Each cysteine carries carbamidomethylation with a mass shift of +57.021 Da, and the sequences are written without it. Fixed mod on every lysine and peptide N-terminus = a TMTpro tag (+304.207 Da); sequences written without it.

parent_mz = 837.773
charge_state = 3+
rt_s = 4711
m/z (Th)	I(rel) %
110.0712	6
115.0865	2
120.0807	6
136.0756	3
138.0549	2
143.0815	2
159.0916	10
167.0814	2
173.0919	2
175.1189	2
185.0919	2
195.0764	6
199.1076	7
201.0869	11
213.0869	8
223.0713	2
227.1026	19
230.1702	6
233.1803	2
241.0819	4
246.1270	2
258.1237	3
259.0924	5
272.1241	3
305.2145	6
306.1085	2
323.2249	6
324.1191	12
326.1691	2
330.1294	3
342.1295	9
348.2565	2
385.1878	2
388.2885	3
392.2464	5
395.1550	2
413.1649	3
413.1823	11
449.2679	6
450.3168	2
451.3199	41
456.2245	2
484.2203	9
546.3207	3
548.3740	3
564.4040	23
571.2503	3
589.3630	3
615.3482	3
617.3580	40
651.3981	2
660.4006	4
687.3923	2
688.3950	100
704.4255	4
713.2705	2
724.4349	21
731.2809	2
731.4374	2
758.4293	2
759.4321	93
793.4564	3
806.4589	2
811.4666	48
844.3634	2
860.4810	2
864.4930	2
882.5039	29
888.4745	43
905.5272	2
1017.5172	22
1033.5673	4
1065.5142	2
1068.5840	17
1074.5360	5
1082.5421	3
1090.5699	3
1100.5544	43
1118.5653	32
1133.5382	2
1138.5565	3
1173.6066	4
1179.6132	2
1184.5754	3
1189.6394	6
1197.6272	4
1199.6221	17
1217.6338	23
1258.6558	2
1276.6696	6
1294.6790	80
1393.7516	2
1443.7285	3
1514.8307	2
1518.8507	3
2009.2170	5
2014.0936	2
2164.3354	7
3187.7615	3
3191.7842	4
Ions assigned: 451.3199 (y1 +K), 564.4040 (y2 +L), 724.4349 (y3 +C), 811.4666 (y4 +S), 882.5039 (y5 +A), 1068.5840 (y6 +W), 1197.6272 (y7 +E), 1294.6790 (y8 +P), 1393.7516 (y9 +V), 392.2464 (b1 +S), 449.2679 (b2 +G), 546.3207 (b3 +P), 617.3580 (b4 +A), 688.3950 (b5 +A), 759.4321 (b6 +A), 888.4745 (b7 +E), 1017.5172 (b8 +E), 1118.5653 (b9 +T), 1217.6338 (b10 +V), 1443.7285 (b12 +PE), 793.4564 (y4-H2O), 864.4930 (y5-H2O), 1179.6132 (y7-H2O), 1276.6696 (y8-H2O), 1100.5544 (b9-H2O), 1199.6221 (b10-H2O), 589.3630 (a4), 660.4006 (a5), 731.4374 (a6), 860.4810 (a7), 1090.5699 (a9), 1189.6394 (a10), 115.0865 (internal AA-CO), 143.0815 (internal AA), 173.0919 (internal AE-CO), 199.1076 (internal PE-CO), 201.0869 (internal AE), 227.1026 (internal PE), 241.0819 (internal EE-H2O), 258.1237 (internal WA), 259.0924 (internal EE), 272.1241 (internal AAE), 326.1691 (internal VPE), 330.1294 (internal AEE), 413.1823 (internal PEW), 484.2203 (internal PEWA), 571.2503 (internal PEWAS), 731.2809 (internal PEWASC), 159.0916 (imm. W), 305.2145 (tag ion)
Best match: SGPAAAEETVPEWASCLK [near certain, 99%]
PTMs: only the fixed ones
Theoretical neutral mass: 2510.2972 Da
Bonds covered: 17 of 17
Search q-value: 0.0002
Protein: Synaptopodin (Synpo, Q9Z327)
Location: 673-690
Protein's organism: Rattus norvegicus
Observed mass: 2510.297 Da

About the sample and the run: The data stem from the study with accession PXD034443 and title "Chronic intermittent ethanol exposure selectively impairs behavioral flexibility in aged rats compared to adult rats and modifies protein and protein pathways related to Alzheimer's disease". Source species: Rattus norvegicus. Experimental condition: material: hippocampus; time: young adult (8 weeks old at start); tmt mix: ethanol gavage and water gavage rats; fraction: 21. Proteins were cut into peptides with trypsin. What were the spectra measured on? Q Exactive HF.